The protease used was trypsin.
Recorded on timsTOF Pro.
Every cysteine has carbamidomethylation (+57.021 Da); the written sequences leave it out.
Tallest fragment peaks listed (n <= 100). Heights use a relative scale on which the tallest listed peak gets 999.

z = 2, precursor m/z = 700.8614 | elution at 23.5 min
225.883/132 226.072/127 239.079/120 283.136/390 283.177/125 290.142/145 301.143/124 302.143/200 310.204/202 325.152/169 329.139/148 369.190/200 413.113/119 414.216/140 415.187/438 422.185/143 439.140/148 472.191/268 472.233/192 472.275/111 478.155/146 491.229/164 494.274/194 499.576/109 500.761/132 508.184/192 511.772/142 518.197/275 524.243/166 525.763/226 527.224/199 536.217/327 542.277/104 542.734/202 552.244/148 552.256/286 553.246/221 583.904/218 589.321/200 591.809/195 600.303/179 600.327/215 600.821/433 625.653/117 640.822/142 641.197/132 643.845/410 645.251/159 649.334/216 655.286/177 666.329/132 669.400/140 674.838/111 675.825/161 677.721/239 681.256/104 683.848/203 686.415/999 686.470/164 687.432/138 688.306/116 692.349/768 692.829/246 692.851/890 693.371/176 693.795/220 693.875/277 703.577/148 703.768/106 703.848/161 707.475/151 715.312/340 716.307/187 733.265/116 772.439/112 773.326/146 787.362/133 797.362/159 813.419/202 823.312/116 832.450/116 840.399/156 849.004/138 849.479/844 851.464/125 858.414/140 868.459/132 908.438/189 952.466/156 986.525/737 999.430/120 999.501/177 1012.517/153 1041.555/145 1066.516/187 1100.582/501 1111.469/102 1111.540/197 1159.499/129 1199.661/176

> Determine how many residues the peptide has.
Its length is 12 residues.

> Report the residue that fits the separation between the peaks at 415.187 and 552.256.
gap=137.069; residue=histidine (H); residue mass=137.059

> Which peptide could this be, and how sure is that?
1. NSVNHYGLLIDR, 0.99

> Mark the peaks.
283.136: b3-H2O
290.142: y2
415.187: b4
472.191: int. NHYG
542.277: y9-NH3^2+
552.256: b5
591.809: y10-NH3^2+
600.327: y10^2+
643.845: y11^2+
669.400: y6-NH3
686.415: y6
692.349: parent-NH3^2+
692.851: parent-NH3^2+ M+1
715.312: b6
832.450: y7-NH3
849.479: y7
986.525: y8
1100.582: y9
1199.661: y10

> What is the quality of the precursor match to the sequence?
The deviation from the calculated m/z of 700.8677 is -9.0 ppm.

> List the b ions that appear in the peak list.
b4, b5 and b6.